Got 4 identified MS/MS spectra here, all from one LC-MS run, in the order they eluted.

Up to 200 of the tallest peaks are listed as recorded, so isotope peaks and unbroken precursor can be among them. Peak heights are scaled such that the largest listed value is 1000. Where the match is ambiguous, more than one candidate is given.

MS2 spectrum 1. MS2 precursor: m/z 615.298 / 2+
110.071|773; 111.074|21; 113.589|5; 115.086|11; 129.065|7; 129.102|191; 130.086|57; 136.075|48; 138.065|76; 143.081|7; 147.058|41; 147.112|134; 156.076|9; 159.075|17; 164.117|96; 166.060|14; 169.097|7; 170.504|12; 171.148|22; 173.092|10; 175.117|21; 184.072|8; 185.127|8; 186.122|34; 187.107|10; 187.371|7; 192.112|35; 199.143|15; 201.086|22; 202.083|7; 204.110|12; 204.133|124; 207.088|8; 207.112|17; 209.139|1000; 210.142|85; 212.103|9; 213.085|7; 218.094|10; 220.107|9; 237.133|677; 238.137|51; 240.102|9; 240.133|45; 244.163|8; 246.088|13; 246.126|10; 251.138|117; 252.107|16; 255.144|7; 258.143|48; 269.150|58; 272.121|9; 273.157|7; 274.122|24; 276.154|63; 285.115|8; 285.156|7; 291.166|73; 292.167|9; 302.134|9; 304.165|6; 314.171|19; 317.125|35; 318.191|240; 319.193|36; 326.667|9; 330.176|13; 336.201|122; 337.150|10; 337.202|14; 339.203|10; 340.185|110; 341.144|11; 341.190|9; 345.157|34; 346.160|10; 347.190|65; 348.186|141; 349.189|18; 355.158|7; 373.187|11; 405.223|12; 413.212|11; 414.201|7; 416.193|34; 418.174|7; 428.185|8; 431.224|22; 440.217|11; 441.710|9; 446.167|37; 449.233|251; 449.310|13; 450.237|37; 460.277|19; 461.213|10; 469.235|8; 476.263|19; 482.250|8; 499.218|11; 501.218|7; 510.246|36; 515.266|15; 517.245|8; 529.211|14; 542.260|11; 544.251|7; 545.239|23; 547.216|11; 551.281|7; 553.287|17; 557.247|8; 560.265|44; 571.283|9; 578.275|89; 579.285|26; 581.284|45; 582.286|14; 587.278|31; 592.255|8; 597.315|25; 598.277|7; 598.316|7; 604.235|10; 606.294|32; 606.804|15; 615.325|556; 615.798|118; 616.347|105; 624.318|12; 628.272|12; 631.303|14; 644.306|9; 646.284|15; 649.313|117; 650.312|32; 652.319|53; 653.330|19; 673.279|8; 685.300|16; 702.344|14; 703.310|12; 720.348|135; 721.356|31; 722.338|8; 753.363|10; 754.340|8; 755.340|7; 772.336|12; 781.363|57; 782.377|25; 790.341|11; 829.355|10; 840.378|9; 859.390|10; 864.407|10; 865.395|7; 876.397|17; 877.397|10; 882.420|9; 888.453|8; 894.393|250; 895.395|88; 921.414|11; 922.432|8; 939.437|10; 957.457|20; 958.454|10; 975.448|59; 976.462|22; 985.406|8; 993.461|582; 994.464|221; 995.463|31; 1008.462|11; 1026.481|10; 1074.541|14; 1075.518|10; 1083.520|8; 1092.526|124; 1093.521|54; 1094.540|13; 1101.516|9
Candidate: HVVC[+71.0371]AAETGSGK 90%
Peak labels: 147.112 (y1), 204.133 (y2), 291.166 (y3), 348.186 (y4), 449.233 (y5), 578.275 (y6), 649.313 (y7), 720.348 (y8), 894.393 (y9), 993.461 (y10), 1092.526 (y11), 237.133 (b2), 336.201 (b3), 510.246 (b4), 581.284 (b5), 652.319 (b6), 326.667 (b6++), 781.363 (b7), 441.710 (b8++), 939.437 (b9), 129.102 (y1-H2O), 130.086 (y1-NH3), 186.122 (y2-H2O), 187.107 (y2-NH3), 273.157 (y3-H2O), 330.176 (y4-H2O), 431.224 (y5-H2O), 560.265 (y6-H2O), 631.303 (y7-H2O), 702.344 (y8-H2O), 975.448 (y10-H2O), 318.191 (b3-H2O), 921.414 (b9-H2O), 461.213 (b9-H2O++), 209.139 (a2), 482.250 (a4), 553.287 (a5), 753.363 (a7), 606.294 (precursor-H2O++), 115.086 (int AA-CO), 143.081 (int AA), 159.075 (int TG), 171.148 (int VV-CO), 173.092 (int AE-CO), 184.072 (int GSG-H2O), 199.143 (int VV), 201.086 (int AE), 202.083 (int GSG), 218.094 (int C[+71.0371]A-CO), 246.088 (int C[+71.0371]A), 246.126 (int VC[+71.0371]-CO), 272.121 (int AAE), 274.122 (int VC[+71.0371]), 302.134 (int AET), 317.125 (int C[+71.0371]AA), 345.157 (int VC[+71.0371]A), 373.187 (int VVC[+71.0371]), 416.193 (int VC[+71.0371]AA), 446.167 (int C[+71.0371]AAE), 110.071 (immonium H), 111.074 (immonium H iso1), 210.142 (a2 iso1), 238.137 (b2 iso1), 292.167 (y3 iso1), 319.193 (b3-H2O iso1), 337.202 (b3 iso1), 346.160 (int VC[+71.0371]A iso1), 349.189 (y4 iso1), 450.237 (y5 iso1), 582.286 (b5 iso1), 650.312 (y7 iso1), 721.356 (y8 iso1), 895.395 (y9 iso1), 994.464 (y10 iso1), 995.463 (y10 iso2), 1093.521 (y11 iso1)

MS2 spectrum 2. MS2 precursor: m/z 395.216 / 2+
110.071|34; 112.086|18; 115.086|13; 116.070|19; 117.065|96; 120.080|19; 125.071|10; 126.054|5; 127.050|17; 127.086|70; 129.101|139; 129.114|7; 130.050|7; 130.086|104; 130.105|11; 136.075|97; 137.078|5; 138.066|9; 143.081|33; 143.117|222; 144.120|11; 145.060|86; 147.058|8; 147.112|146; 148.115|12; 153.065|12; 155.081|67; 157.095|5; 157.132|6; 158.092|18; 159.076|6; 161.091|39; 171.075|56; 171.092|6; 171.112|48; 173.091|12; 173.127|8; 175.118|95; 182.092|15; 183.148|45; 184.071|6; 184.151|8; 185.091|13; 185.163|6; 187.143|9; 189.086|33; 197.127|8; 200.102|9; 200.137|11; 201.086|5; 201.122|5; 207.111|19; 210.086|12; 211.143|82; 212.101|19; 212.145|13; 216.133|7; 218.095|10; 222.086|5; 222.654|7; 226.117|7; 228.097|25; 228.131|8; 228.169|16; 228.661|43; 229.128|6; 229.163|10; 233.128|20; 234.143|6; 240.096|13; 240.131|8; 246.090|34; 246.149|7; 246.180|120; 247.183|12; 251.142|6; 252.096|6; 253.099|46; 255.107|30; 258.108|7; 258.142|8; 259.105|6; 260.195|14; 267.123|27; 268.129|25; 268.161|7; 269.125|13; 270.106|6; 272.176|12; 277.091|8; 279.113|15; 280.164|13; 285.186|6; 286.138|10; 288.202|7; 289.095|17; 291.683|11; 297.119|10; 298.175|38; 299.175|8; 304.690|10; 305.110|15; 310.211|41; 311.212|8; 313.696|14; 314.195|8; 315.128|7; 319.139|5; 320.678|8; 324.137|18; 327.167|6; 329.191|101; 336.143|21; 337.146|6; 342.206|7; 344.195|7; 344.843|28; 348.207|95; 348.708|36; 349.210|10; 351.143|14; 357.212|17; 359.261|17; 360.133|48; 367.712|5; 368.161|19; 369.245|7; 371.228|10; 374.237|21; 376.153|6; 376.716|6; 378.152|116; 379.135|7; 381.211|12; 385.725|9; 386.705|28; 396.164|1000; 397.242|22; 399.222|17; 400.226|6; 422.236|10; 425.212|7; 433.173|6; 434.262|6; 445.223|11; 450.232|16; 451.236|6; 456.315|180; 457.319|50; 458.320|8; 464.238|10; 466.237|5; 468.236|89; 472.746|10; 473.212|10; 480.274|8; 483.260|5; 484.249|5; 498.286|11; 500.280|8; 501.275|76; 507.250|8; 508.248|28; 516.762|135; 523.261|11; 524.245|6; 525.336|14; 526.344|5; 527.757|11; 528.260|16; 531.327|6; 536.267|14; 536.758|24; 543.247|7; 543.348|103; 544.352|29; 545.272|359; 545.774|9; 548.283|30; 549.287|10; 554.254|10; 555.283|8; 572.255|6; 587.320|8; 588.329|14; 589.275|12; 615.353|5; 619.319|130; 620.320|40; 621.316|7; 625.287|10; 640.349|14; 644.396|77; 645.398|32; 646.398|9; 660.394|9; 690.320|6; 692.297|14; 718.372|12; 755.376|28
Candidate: AVAC[+71.0371]NIK 90%
Peak labels: 147.112 (y1), 260.195 (y2), 374.237 (y3), 548.283 (y4), 619.319 (y5), 171.112 (b2), 129.101 (y1-H2O), 130.086 (y1-NH3), 357.212 (y3-NH3), 143.117 (a2), 386.705 (precursor-NH3++), 144.120 (a2 iso1), 148.115 (y1 iso1), 549.287 (y4 iso1), 620.320 (y5 iso1)

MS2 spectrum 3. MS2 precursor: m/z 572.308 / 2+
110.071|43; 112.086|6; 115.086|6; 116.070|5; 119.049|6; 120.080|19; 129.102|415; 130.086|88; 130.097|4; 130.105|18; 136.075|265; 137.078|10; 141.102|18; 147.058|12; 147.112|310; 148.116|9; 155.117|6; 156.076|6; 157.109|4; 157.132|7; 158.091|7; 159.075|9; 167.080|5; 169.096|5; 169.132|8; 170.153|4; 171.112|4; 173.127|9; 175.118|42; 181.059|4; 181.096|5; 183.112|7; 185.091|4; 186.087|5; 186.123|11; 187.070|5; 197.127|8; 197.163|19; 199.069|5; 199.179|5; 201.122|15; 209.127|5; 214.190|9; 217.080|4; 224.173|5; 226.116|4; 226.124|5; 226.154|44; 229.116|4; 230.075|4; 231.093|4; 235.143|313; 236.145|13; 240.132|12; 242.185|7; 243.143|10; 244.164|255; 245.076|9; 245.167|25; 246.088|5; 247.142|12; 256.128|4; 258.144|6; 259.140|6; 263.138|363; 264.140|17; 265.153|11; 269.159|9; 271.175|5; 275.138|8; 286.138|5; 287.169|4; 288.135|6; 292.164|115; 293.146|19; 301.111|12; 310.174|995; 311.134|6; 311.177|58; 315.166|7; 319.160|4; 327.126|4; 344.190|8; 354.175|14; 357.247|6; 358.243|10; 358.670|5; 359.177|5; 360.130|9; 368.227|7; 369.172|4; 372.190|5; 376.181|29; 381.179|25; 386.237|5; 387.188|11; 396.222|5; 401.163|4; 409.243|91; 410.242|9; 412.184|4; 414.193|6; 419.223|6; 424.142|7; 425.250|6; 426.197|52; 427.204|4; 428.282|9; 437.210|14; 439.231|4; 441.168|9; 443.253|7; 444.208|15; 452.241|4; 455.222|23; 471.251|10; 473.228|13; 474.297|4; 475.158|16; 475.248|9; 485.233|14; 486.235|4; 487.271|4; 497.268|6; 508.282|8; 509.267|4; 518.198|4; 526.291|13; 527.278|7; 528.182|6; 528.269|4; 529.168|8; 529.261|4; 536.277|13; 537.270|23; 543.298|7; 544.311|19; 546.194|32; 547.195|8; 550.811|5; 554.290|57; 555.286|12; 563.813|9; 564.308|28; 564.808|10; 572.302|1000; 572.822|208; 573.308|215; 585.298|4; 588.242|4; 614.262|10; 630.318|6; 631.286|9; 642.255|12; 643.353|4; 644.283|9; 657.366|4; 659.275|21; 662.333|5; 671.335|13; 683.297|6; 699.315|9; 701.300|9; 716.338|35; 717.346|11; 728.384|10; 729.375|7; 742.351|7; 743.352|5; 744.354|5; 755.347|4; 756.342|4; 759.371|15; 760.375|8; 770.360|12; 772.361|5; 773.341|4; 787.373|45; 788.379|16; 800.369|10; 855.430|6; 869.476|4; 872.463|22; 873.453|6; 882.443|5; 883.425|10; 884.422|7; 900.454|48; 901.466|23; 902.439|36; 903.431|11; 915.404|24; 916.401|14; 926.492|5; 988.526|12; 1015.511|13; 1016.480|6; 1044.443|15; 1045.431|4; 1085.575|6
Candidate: KIC[+71.0371]ANDAIPK 90%
Peak labels: 147.112 (y1), 244.164 (y2), 357.247 (y3), 428.282 (y4), 728.384 (y7), 902.439 (y8), 1015.511 (y9), 242.185 (b2), 487.271 (b4), 716.338 (b6), 358.670 (b6++), 787.373 (b7), 900.454 (b8), 129.102 (y1-H2O), 130.086 (y1-NH3), 226.154 (y2-H2O), 526.291 (y5-NH3), 224.173 (b2-H2O), 699.315 (b6-NH3), 882.443 (b8-H2O), 883.425 (b8-NH3), 214.190 (a2), 872.463 (a8), 301.111 (int AND), 360.130 (int C[+71.0371]AN), 414.193 (int NDAI), 475.158 (int C[+71.0371]AND), 130.105 (y1-H2O iso1), 148.116 (y1 iso1), 245.167 (y2 iso1), 717.346 (b6 iso1), 788.379 (b7 iso1), 884.422 (b8-NH3 iso1), 901.466 (b8 iso1)

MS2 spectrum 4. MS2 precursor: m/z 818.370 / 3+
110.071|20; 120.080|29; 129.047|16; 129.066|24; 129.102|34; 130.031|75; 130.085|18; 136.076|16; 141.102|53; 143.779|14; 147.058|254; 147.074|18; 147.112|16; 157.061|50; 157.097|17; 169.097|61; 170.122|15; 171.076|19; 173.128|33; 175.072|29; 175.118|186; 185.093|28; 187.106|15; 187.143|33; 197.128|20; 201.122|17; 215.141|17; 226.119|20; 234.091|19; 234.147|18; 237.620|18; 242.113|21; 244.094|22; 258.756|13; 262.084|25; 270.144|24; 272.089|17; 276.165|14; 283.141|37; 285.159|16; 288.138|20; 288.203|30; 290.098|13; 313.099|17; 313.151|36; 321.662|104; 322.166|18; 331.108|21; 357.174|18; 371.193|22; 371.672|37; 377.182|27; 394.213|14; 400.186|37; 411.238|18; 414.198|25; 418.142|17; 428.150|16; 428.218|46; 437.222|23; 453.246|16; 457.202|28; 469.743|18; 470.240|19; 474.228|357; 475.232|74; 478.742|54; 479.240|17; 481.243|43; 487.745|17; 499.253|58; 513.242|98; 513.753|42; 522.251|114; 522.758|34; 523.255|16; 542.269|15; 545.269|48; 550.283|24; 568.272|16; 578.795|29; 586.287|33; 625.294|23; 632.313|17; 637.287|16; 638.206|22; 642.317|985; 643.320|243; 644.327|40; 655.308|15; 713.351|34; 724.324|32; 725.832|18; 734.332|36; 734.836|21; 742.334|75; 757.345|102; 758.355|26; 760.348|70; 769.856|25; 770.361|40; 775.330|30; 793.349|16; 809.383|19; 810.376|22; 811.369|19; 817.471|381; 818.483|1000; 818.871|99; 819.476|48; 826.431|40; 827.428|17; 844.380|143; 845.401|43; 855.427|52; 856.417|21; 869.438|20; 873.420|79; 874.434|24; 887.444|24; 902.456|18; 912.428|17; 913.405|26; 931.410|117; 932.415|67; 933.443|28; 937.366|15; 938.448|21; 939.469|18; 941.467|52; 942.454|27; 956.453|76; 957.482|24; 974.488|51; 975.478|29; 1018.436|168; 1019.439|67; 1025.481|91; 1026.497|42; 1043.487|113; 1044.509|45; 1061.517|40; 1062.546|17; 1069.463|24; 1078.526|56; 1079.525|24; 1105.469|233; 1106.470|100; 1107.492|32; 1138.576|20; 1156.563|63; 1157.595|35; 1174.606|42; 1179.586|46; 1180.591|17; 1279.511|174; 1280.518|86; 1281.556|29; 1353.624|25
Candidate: SPGASVSSSLTSLC[+71.0371]SSSSDPAPSDR 90%
Peak labels: 175.118 (y1), 377.182 (y3), 474.228 (y4), 237.620 (y4++), 545.269 (y5), 642.317 (y6), 321.662 (y6++), 757.345 (y7), 844.380 (y8), 931.410 (y9), 1018.436 (y10), 1105.469 (y11), 1279.511 (y12), 185.093 (b2), 242.113 (b3), 313.151 (b4), 400.186 (b5), 499.253 (b6), 586.287 (b7), 760.348 (b9), 873.420 (b10), 974.488 (b11), 1061.517 (b12), 1174.606 (b13), 457.202 (y4-NH3), 625.294 (y6-NH3), 913.405 (y9-H2O), 481.243 (b6-H2O), 568.272 (b7-H2O), 655.308 (b8-H2O), 742.334 (b9-H2O), 855.427 (b10-H2O), 956.453 (b11-H2O), 1043.487 (b12-H2O), 1156.563 (b13-H2O), 157.097 (a2), 129.066 (int GA), 141.102 (int PA-CO), 157.061 (int SS-H2O), 169.097 (int PA), 173.128 (int SL-CO), 175.072 (int SS), 187.106 (int SV), 187.143 (int LT-CO), 197.128 (int LT-H2O), 201.122 (int SL), 215.141 (int LT), 226.119 (int PGA), 234.091 (int C[+71.0371]S-CO), 262.084 (int C[+71.0371]S), 272.089 (int SSD-H2O), 288.138 (int LC[+71.0371]), 290.098 (int SSD), 322.166 (y6++ iso1), 475.232 (y4 iso1), 643.320 (y6 iso1), 644.327 (y6 iso2), 758.355 (y7 iso1), 932.415 (y9 iso1), 1019.439 (y10 iso1), 1106.470 (y11 iso1), 1280.518 (y12 iso1)

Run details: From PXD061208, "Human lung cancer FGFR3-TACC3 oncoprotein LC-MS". Source organism: Homo sapiens. The study looks for interaction partners that may mediate oncogenesis driven by the FGFR3-TACC3 fusion in lung cancer. FLAG immunoprecipitates from A549 cells expressing FGFR3 or one of two FGFR3-TACC3 fusion variants (FTS, FTL) were analysed by label-free quantitative proteomics. Sample details: strain: A549; material: cell lysate immunoprecipitate; extract: anti-FLAG immunoprecipitation. Digestion enzyme: trypsin. MS instrument: Orbitrap Exploris 480 | fragmentation: HCD.